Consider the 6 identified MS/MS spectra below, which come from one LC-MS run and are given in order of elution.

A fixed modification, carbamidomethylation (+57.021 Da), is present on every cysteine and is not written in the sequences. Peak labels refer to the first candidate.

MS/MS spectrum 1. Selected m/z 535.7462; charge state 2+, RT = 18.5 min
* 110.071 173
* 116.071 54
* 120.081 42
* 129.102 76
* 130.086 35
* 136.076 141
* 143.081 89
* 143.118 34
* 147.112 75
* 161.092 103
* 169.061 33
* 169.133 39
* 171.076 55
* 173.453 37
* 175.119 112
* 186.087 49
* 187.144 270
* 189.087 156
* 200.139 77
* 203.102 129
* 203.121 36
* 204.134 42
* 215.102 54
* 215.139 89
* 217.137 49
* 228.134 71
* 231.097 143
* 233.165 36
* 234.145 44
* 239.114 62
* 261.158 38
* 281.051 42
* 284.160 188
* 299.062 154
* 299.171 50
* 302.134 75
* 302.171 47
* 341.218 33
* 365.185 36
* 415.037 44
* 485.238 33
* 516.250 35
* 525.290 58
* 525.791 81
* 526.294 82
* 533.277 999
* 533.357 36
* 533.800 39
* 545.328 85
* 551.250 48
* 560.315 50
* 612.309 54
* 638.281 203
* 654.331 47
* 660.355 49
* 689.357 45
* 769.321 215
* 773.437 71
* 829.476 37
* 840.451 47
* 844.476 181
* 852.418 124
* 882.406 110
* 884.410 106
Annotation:
- 129.102: y1-H2O
- 130.086: y1-NH3
- 147.112: y1
- 234.145: y2
- 365.185: y3
- 551.250: y5
- 638.281: y6
Likeliest peptide: ATLM[Oxidation]SGEMSK 90%
Molecular formula: C42H75N11O17S2
Monoisotopic mass: 1069.4784 Da
Intensity explained: 9%
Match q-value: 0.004
Residues the ladder does not order: A1-M4, G6-E7

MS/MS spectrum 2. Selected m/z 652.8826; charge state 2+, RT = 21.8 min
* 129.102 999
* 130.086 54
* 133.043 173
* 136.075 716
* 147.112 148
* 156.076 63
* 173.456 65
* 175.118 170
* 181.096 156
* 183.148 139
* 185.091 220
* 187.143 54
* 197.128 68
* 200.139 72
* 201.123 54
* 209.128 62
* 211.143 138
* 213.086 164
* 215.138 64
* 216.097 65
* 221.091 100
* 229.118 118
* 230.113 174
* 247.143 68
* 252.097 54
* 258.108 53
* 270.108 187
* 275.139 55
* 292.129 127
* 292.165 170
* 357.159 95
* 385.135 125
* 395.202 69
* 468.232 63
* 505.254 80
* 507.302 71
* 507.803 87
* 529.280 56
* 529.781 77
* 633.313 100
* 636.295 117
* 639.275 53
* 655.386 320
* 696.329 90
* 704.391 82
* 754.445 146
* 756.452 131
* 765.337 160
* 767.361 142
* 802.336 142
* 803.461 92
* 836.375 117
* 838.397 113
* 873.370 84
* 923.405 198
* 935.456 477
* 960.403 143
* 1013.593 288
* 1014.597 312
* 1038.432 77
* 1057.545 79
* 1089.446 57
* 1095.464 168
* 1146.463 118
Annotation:
- 129.102: y1-H2O
- 130.086: y1-NH3
- 136.075: immonium Y
- 147.112: y1
- 275.139: b2-NH3
- 292.165: b2
- 507.302: y10++
- 507.803: y10++ isotope
- 704.391: y7
- 803.461: y8
- 1013.593: y10
- 1014.597: y10 isotope
Likeliest peptide: YKPLVATNAISK 90%
Molecular formula: C60H101N15O17
Monoisotopic mass: 1303.7500 Da
Intensity explained: 33%
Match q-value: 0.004
Residues the ladder does not order: Y1-K2, P3-L4, A6-S11

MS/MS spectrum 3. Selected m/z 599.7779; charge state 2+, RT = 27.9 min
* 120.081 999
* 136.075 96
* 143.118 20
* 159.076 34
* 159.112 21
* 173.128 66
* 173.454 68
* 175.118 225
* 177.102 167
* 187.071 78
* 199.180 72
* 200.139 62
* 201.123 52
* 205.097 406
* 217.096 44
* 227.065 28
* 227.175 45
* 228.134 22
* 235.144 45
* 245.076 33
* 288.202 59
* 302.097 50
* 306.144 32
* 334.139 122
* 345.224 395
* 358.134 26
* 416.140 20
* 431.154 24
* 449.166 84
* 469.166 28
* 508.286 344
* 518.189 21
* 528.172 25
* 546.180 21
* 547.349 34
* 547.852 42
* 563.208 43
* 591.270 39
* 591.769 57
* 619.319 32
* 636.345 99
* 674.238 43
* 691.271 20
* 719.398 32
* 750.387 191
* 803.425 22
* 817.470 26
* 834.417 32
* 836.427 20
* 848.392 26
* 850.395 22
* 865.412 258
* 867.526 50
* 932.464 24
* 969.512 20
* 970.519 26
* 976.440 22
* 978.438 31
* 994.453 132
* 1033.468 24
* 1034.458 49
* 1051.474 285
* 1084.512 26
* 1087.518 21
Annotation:
- 120.081: immonium F
- 136.075: immonium Y
- 159.076: int GE-CO
- 175.118: y1
- 177.102: a2
- 187.071: int GE
- 205.097: b2
- 227.065: int ED-H2O
- 245.076: int ED
- 288.202: y2
- 302.097: int GED
- 306.144: a3
- 334.139: b3
- 345.224: y3
- 358.134: int DNQ
- 416.140: int GEDN
- 431.154: b4-H2O
- 449.166: b4
- 508.286: y4
- 546.180: b5-NH3
- 563.208: b5
- 619.319: y5-NH3
- 636.345: y5
- 674.238: b6-NH3
- 691.271: b6
- 750.387: y6
- 848.392: y7-NH3
- 865.412: y7
- 976.440: y8-H2O
- 994.453: y8
- 1033.468: y9-H2O
- 1034.458: y9-NH3
- 1051.474: y9
Likeliest peptide: FGEDNQYGLR 99%
Molecular formula: C52H75N15O18
Monoisotopic mass: 1197.5415 Da
Intensity explained: 80%
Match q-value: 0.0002
Residues the ladder does not order: none

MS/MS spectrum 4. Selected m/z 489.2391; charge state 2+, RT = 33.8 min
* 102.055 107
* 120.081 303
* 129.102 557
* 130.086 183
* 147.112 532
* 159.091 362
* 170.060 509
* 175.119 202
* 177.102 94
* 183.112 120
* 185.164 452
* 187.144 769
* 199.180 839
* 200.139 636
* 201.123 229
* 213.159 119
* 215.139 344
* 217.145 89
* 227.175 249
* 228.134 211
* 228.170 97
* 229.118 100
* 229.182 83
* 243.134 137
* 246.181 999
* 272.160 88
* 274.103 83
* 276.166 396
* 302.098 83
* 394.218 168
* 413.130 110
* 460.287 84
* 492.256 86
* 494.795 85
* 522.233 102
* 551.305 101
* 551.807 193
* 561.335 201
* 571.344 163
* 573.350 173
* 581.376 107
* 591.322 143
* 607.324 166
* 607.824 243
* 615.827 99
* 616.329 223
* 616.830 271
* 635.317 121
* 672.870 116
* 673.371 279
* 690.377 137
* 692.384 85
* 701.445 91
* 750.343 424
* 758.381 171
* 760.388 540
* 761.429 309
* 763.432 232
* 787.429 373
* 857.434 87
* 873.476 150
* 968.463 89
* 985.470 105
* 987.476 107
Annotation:
- 175.119: y1
- 200.139: a2
- 228.134: b2
- 276.166: y2
- 522.233: y4
- 635.317: y5
- 750.343: y6
Likeliest peptide: NLDLMDTR 90%
Molecular formula: C39H68N12O15S
Monoisotopic mass: 976.4648 Da
Intensity explained: 14%
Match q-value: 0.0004
Residues the ladder does not order: N1-L2, M5-D6

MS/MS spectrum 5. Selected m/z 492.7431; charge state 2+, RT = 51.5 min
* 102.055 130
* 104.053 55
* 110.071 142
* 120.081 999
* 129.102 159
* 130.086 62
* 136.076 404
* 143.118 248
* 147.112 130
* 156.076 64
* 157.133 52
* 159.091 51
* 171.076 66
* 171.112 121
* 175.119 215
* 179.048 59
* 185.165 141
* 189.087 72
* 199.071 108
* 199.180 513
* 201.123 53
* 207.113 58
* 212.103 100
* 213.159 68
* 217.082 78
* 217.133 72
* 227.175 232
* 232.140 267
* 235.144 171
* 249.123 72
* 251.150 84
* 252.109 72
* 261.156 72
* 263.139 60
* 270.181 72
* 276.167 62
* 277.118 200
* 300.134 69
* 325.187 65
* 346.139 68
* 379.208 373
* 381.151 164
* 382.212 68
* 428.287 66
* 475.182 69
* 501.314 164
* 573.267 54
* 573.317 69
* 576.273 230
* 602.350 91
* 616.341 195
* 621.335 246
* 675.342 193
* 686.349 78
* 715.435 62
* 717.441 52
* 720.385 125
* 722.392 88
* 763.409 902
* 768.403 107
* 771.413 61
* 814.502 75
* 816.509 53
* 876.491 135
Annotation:
- 102.055: a1
- 120.081: immonium F
- 175.119: y1
- 189.087: a2
- 199.071: b2-H2O
- 217.082: b2
- 232.140: y2
- 346.139: b3-H2O
- 379.208: y3
- 475.182: b4-H2O
- 621.335: y5
- 768.403: y6
Likeliest peptide: ESFELFGR 99%
Molecular formula: C45H65N11O14
Monoisotopic mass: 983.4712 Da
Intensity explained: 29%
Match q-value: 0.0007
Residues the ladder does not order: E1-S2, E4-L5

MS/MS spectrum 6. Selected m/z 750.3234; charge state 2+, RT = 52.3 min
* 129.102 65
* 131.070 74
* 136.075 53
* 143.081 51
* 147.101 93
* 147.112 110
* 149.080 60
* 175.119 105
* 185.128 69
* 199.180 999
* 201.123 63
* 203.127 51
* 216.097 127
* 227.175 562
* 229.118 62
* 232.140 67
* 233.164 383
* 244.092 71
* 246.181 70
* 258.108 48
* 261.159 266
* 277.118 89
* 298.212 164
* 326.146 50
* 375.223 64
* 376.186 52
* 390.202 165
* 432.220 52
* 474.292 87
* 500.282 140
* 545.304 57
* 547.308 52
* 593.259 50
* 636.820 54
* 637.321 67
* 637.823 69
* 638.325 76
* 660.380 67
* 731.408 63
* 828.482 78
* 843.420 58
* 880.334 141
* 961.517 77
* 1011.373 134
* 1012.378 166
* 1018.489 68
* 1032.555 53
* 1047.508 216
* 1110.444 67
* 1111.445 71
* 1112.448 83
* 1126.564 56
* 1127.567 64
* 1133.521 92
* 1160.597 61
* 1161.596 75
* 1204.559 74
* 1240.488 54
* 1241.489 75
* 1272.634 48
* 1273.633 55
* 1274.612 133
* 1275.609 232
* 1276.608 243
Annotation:
- 129.102: y1-H2O
- 147.112: y1
- 233.164: a2
- 261.159: b2
- 390.202: b3
- 593.259: y5
- 880.334: y8
- 1011.373: y9
- 1012.378: y9 isotope
- 1110.444: y10
- 1111.445: y10 isotope
- 1112.448: y10 2nd isotope
Likeliest peptide: LFEVMGDDAEMDK 99%
Molecular formula: C63H98N14O24S2
Monoisotopic mass: 1498.6320 Da
Intensity explained: 23%
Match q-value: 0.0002
Residues the ladder does not order: L1-F2, G6-D8, A9-D12
Likely also present: IIAADNGDAWVEVK (2+, m/z 750.89): b2 227.175, y2 246.181, b3 298.212, y3 375.223, y4 474.292, y6 731.408

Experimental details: Peptides were produced with trypsin as the protease. Which instrument and fragmentation? Orbitrap Fusion and HCD.